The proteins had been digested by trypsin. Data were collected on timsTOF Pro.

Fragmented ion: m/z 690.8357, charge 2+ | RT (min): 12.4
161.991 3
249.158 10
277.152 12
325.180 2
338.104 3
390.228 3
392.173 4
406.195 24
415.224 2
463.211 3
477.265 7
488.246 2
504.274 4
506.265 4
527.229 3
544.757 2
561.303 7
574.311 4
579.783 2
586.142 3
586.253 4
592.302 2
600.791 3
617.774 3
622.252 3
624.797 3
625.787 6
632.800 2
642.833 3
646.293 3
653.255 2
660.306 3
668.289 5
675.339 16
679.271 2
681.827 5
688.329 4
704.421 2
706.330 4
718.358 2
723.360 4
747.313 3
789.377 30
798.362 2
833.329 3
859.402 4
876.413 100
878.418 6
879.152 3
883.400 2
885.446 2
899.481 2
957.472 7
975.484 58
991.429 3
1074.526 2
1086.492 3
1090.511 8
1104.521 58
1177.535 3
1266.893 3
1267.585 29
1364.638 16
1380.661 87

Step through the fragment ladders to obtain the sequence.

The 2+ precursor ion, m/z 690.8357, has neutral mass 1379.657 Da.

y ladder, read from the C-terminal end, beginning with water plus a proton (19.018):
y ion 390.228: +371.210 = an unassigned stretch
y ion 504.274: +114.046 = N
y ion 561.303: +57.029 = G
y ion 675.339: +114.036 = N
y ion 789.377: +114.038 = N
y ion 876.413: +87.036 = S
y ion 975.484: +99.071 = V
y ion 1104.521: +129.037 = E
y ion 1267.585: +163.064 = Y
Step from the last y ion to MH+: 113.08 = L/I

b ladder, read from the N-terminal end, beginning with a proton (1.007):
b2 277.152: +276.145 = possibly L/I + Y (order not shown)
b3 406.195: +129.043 = E
b5 592.302: +186.107 = possibly S + V (order not shown)
b6 706.330: +114.028 = N
b ion 991.429: +285.099 = an unassigned stretch
b ion 1090.511: +99.082 = V
b ion 1177.535: +87.024 = S
End of the b ladder to MH+ - H2O: 185.12 = possibly G + K (order not shown)

Together the steps give LYEVSNNGNVS[gap 185.12], with each open stretch written as its mass. Read L as L or I.

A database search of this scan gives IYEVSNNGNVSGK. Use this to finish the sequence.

The gap of 185.12 is GK, calculated 185.116.
Total: 1379.668 Da calculated, 1379.657 Da from the precursor.

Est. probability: 0.99
Peak identities: a2 (249.158) | b2 (277.152) | y4 (390.228) | b3 (406.195) | y10 2+ (488.246) | y5 (504.274) | y6 (561.303) | b5 (592.302) | y12-NH3 2+ (625.787) | y7 (675.339) | p-H2O 2+ (681.827) | b6-H2O (688.329) | b6 (706.330) | y8 (789.377) | b8-H2O (859.402) | y9 (876.413) | y10-H2O (957.472) | y10 (975.484) | b9 (991.429) | y11-H2O (1086.492) | b10 (1090.511) | y11 (1104.521) | b11 (1177.535) | y12 (1267.585) | p (1380.661)